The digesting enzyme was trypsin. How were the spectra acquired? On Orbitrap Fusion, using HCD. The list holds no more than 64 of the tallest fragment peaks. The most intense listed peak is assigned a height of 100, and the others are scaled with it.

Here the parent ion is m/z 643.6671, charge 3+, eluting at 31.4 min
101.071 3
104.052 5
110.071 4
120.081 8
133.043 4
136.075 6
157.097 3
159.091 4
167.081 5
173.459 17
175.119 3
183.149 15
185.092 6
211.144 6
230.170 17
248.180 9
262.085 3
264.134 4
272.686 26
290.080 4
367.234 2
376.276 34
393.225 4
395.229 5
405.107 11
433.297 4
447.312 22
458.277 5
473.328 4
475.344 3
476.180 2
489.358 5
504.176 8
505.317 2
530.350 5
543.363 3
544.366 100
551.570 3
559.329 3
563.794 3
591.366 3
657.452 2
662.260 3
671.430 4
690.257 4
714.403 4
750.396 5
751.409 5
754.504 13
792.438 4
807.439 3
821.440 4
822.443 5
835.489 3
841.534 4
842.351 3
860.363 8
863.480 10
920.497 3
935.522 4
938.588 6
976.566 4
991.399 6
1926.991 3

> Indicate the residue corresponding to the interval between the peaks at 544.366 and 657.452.
Peak-to-peak difference 113.086; matches leucine or isoleucine (L/I), residue mass 113.084.

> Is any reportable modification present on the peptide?
Yes, it carries carbamidomethylation on C1 and a TMT 6/10/11-plex tag on K15.

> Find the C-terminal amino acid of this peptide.
Lysine, i.e. K.

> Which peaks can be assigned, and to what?
y1 +K[TMT6plex]: 376.276
y2 +A: 447.312
y3 +P: 544.366
y3^2: 272.686
y4 +I: 657.452
y5 +P: 754.504
y6 +S: 841.534
y7 +P: 938.588
b2 +C[Carbamidomethyl]E: 290.080
b3 +D: 405.107
b4 +V: 504.176
b5 +W: 690.257
b7 +LG: 860.363
b8 +M: 991.399
b7-H2O: 842.351
a1: 133.043
a2: 262.085
a4: 476.180
a5: 662.260
internal PS-CO: 157.097
internal PS-H2O: 167.081
internal PI-CO: 183.149
internal PS: 185.092
internal PI: 211.144
internal PSPI: 395.229
immonium M: 104.052
immonium W: 159.091
whole tag: 230.170

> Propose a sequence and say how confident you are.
{"C[Carbamidomethyl]EDVWLGMPSPIPAK[TMT6plex]": "99%"}

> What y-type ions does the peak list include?
y1, y2, y3, y4, y5, y6 and y7.

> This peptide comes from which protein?
EF-hand domain-containing family member C2 (EFHC2, Q5JST6), residues 718 to 732.